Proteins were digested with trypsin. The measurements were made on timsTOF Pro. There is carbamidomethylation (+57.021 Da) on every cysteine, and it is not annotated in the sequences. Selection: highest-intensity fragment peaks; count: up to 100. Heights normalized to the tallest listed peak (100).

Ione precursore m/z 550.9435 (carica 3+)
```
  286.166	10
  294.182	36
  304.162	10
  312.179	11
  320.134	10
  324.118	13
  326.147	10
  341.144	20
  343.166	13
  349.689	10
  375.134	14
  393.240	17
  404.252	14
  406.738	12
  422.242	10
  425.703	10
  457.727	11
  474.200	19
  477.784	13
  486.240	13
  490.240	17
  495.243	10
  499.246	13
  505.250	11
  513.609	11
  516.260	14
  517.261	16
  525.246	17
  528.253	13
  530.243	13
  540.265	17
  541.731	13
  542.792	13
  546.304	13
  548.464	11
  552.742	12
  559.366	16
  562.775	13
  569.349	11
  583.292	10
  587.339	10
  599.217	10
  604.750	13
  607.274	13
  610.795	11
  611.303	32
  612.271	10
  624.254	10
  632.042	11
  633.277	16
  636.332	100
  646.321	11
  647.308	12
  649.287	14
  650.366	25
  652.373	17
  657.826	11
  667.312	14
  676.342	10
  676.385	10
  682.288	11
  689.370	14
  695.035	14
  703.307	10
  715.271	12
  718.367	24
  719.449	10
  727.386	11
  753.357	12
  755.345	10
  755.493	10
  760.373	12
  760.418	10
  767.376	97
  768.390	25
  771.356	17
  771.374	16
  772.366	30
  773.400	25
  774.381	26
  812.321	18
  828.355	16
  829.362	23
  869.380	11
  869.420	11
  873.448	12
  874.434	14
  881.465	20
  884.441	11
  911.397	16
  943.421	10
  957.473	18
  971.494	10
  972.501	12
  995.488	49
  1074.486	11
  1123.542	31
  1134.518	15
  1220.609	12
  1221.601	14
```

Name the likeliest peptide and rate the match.
1) SQSKPQDIMNEVFK (confidence 99%)

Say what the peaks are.
y(5) (636.332); y(6) (767.376); y(8) (995.488); y(2) (294.182); y(9) (1123.542); y(13)-H2O 2+ (773.400); y(12) 2+ (718.367); internal PQD (341.144); internal DIMN (474.200); b(7) (771.356); internal MNE (375.134); b(9)-H2O 2+ (499.246); b(7)-H2O (753.357); y(10) (1220.609); b(8) (884.441); y(10) 2+ (610.795)

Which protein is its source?
non-specific serine/threonine protein kinase (EDS130_LOCUS27222, A0A814YY82, Adineta ricciae), residues 476 to 489 (not unique: other genes encoding it, 13).

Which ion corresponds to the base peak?
m/z 636.332 is due to y(5), that is, the last 5 residues (NEVFK), charge 1+.